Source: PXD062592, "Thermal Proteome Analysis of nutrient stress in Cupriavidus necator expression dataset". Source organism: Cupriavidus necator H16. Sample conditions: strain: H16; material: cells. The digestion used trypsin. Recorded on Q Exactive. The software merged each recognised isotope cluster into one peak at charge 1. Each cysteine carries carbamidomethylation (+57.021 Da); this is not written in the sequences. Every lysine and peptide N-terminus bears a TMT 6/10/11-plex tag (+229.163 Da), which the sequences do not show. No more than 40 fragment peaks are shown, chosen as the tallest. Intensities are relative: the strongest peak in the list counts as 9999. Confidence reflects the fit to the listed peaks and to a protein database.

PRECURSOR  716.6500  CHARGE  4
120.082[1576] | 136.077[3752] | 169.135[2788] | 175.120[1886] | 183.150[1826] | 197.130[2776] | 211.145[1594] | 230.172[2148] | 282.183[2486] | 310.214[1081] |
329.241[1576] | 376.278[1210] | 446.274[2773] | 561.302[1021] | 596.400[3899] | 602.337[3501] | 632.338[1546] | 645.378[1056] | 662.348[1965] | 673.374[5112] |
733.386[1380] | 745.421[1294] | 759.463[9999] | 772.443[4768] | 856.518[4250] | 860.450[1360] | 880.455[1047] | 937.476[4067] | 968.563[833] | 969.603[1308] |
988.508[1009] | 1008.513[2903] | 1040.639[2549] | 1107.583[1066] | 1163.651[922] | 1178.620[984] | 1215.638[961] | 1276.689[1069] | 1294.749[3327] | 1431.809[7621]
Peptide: AVSDAVPVPVIASGGVGGLQDLADGITR
Est. probability: 90%
Modified residues: only the fixed ones
Calculated mass: 2862.5654 Da
Precursor error: +1.9 ppm
Intensity explained: 31%
Cleavages seen: 12 of 27
Species: Cupriavidus necator
Measured neutral mass: 2862.571 Da
Fragment annotation:
ion	m/z
y1	175.120
intact tag	230.172
int PVI	310.214
y4	446.274
y5	561.302
b4	602.337
y6	632.338
a5	645.378
b5	673.374
y7	745.421
b6	772.443
y8	860.450
b8	968.563
y9	988.508
y12	1215.638